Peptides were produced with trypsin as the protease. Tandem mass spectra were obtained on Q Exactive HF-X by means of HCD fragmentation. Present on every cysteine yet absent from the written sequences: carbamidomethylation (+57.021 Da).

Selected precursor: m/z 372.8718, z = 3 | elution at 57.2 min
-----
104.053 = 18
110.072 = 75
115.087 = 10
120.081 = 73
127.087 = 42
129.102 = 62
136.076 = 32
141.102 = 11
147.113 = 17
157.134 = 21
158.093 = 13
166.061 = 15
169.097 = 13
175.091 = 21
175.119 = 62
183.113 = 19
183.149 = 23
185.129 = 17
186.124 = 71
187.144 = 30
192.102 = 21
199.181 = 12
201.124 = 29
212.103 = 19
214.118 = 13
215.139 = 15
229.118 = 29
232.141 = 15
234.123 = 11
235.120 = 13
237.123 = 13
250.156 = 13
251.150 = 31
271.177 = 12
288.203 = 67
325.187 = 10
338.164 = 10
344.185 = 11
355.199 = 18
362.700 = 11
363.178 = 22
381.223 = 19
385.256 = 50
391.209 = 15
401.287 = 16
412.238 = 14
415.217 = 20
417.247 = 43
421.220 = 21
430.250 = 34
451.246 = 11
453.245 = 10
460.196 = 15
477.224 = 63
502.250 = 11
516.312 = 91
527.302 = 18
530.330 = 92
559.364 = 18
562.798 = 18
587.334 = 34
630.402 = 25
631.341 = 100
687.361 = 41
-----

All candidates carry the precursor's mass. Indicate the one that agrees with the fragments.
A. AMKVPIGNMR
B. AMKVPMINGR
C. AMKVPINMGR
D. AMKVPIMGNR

C, which is AMKVPINMGR. Matched fragment ions of the b and y series: 6 for A, 6 for B, 8 for C and 6 for D.

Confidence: 99%
Fragment ions:
477.224  y4
175.119  y1
687.361  y6
430.250  b4
363.178  y3
175.091  a2
104.053  immonium M
527.302  b5
460.196  y4-NH3
232.141  y2
412.238  b4-H2O
158.093  y1-NH3
344.185  y6^2